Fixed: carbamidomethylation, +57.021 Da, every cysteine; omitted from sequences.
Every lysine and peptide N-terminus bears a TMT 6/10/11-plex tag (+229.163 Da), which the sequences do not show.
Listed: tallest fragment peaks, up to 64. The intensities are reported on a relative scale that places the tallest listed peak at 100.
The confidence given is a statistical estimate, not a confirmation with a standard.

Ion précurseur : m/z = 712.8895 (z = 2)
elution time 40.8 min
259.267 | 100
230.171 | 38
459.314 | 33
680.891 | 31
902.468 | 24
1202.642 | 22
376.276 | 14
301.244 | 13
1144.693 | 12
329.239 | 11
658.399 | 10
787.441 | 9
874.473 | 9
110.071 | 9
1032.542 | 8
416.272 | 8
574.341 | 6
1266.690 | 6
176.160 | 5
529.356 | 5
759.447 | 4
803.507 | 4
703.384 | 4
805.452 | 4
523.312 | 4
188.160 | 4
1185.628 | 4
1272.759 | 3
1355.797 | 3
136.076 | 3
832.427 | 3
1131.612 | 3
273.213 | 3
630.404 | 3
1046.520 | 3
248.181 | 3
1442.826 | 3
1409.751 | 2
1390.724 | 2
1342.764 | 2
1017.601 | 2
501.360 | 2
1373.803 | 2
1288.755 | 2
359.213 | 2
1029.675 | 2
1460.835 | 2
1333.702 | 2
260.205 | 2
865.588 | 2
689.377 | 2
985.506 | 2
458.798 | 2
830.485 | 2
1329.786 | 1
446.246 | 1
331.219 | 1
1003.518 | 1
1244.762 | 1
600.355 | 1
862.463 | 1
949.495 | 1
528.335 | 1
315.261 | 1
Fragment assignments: y1 at 376.276; y2 at 523.312; b1 at 329.239; b2 at 416.272; b3 at 529.356; b4 at 658.399; b5 at 787.441; b6 at 902.468; y2-CH4SO at 459.314; y3-CH4SO at 574.341; y4-CH4SO at 703.384; y5-CH4SO at 832.427; y7-CH4SO at 1032.542; b7-CH4SO at 985.506; a1 at 301.244; a3 at 501.360; a4 at 630.404; a5 at 759.447; a6 at 874.473; prec-CH4SO^2 at 680.891; whole tag at 230.171
Proposed peptide: VSLEEN(deam)M(ox)K
ID confidence: 0.99
Also possible: -
Mods: deamidation on N6 and oxidation on M7
Molecular formula: C55[13C]8H107N11[15N]2O21S
Theoretical neutral mass: 1423.7634 Da
Mass error: +0.7 ppm
Bond coverage: 7 of 7
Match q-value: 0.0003
From protein: Putative peroxiredoxin YkuU (ykuU, O34564)
Organism: Bacillus subtilis
Order not fixed by the main ion series: none

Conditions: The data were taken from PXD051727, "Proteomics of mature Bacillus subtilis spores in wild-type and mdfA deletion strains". Sample origin: Bacillus subtilis PY79. Sample conditions: strain: PY79; material: mature spores; extract: high pH reversed-phase peptide fraction; fraction: 2. Digestion of the proteins employed trypsin. Acquisition instrument: Orbitrap Fusion.